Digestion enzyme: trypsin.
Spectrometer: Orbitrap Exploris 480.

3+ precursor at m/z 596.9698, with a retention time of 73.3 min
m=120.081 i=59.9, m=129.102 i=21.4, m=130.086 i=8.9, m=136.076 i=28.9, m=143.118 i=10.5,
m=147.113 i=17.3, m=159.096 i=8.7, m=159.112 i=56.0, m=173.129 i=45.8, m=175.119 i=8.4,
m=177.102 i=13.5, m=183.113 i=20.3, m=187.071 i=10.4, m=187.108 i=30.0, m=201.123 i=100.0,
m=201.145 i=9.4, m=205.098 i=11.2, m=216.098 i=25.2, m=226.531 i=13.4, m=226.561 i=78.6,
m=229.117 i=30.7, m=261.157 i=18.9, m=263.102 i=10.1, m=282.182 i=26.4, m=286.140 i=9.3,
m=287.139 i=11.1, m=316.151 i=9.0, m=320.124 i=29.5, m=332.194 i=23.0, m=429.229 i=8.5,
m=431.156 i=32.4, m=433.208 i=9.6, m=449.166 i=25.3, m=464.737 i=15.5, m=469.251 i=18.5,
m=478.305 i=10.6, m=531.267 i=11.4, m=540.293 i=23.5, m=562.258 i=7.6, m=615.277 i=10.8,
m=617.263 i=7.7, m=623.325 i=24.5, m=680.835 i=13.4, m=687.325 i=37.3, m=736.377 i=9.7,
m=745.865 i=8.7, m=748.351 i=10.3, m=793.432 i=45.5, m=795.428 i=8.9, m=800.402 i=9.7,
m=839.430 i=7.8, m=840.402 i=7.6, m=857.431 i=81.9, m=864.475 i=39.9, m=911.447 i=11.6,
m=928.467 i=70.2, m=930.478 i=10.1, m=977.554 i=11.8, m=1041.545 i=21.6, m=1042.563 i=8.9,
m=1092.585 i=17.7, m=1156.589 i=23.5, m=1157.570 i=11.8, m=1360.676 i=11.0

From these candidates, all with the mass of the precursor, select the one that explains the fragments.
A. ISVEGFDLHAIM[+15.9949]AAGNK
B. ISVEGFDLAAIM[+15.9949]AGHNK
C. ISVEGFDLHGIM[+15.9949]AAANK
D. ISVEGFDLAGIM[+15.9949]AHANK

Answer: D, ISVEGFDLAGIM[+15.9949]AHANK.

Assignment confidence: 99%
Fragment matches:
- b2, 201.123
- y8, 857.431
- y9, 928.467
- immonium F, 120.081
- internal SV-CO, 159.112
- a2, 173.129
- y8-CH4SO, 793.432
- y6, 687.325
- internal VE, 229.117
- internal SV, 187.108
- internal GFD, 320.124
- b3-H2O, 282.182
- internal EGFD, 449.166
- y6-CH4SO, 623.325
- y5, 540.293
- y11, 1156.589
- y3, 332.194
- y10, 1041.545
- y1-H2O, 129.102
- b2-H2O, 183.113
- y2, 261.157
- y4, 469.251
- y11-CH4SO, 1092.585
- y1, 147.113
- y9²⁺, 464.737
- internal GF-CO, 177.102
- y13²⁺, 680.835
- y10-CH4SO, 977.554
- y9-NH3, 911.447
- internal GF, 205.098
- y13, 1360.676
- internal EG, 187.071
- b7, 748.351
- internal FD, 263.102
- y7, 800.402
- internal VEGF, 433.208
- internal VEG, 286.140
- internal SVE, 316.151
- y1-NH3, 130.086
- b4, 429.229
- y8-NH3, 840.402